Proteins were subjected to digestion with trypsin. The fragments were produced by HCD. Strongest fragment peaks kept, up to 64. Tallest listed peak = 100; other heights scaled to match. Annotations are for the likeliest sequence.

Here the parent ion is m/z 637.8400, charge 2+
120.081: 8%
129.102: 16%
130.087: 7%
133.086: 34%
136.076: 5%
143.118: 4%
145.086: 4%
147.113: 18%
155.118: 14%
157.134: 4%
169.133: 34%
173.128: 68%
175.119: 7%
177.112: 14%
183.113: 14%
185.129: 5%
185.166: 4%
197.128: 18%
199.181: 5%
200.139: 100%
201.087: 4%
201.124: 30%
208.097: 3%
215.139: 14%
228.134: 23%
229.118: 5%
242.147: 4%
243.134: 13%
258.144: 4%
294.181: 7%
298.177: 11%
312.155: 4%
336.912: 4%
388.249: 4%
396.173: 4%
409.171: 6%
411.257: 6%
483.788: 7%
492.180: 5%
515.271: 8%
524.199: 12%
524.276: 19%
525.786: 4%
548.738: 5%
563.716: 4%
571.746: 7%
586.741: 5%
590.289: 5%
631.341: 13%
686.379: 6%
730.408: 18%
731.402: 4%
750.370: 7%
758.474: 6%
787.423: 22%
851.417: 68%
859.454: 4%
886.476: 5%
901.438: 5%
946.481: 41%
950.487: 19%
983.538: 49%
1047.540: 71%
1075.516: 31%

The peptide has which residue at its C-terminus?
K, that is, lysine.

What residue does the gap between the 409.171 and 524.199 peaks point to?
Subtraction gives 115.028, which matches the residue mass of aspartate (D) (115.027).

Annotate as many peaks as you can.
y1-H2O 129.102
y1-NH3 130.087
y1 147.113
a2 200.139
b2 228.134
int. PVT 298.177
y3 409.171
int. IPVT 411.257
y9-H2O++ 515.271
y4 524.199
y9++ 524.276
y6 750.370
y7-CH4SO 787.423
y7 851.417
y8 950.487
y9-CH4SO 983.538
y9 1047.540

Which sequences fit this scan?
NIPVTLIDM[Oxidation]DK
Confidence: high, 99%
Not ruled out: none in contention